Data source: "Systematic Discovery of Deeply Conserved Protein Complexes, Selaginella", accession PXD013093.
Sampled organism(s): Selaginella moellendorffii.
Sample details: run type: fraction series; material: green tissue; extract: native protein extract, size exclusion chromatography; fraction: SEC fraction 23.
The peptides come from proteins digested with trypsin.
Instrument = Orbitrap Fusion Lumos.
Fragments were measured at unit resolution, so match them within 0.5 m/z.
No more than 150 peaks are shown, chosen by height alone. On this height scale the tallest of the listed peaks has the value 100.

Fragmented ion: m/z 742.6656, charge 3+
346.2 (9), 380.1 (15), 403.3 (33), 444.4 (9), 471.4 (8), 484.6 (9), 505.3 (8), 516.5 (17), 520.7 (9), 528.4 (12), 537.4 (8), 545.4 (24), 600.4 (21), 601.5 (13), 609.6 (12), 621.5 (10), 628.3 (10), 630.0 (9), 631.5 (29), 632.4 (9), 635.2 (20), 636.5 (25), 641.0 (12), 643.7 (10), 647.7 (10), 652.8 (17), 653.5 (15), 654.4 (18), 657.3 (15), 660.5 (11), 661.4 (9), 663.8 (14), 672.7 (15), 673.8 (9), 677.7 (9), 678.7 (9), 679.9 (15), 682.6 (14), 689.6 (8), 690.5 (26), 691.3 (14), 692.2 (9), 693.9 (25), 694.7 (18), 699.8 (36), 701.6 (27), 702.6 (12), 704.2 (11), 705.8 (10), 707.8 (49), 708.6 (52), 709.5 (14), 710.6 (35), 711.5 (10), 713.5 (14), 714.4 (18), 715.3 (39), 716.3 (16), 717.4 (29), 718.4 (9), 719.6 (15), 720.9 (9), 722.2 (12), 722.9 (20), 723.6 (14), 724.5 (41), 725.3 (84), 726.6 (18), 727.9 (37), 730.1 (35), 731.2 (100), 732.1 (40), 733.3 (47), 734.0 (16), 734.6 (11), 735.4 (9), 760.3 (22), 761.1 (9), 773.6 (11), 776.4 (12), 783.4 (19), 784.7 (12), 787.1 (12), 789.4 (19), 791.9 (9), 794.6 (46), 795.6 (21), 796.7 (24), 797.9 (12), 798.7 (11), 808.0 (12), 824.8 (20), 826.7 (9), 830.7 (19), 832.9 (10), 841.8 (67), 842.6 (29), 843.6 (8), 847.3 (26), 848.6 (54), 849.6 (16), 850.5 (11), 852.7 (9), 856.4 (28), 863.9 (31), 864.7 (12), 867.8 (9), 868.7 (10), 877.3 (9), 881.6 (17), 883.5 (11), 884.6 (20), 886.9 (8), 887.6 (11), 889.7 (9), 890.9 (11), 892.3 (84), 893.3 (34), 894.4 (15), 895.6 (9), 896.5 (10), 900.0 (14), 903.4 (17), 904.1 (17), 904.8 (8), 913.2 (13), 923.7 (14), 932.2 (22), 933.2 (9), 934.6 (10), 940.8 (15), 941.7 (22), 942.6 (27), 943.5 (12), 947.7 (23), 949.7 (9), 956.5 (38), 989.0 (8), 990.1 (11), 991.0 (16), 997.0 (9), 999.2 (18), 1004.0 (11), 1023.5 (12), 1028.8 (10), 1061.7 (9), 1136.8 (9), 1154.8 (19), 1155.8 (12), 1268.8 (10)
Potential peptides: {"(+42.01)-SWQTYVDSYLM(+15.99)YDLGNGR": "99%"}
PTMs: acetylation on the N-terminus and oxidation on M11 | Share of listed intensity explained: 14% | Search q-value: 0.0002 | Source protein: Profilin (SELMODRAFT_148414, D8RML7) | Location: 2-19 | Neutral mass: 2224.975 Da | Order taken from the database: S1-Q3, Y5-V6, D7-S8, Y9-M11, N16-R18
Peak annotations: 346.2 [y3], 403.3 [y4], 444.4 [b3], 516.5 [y5], 545.4 [b4], 609.6 [y10++], 631.5 [y6], 632.4 [y6 M+1], 710.6 [y12++], 794.6 [y7], 795.6 [y7 M+1], 841.8 [y14++], 892.3 [y15++]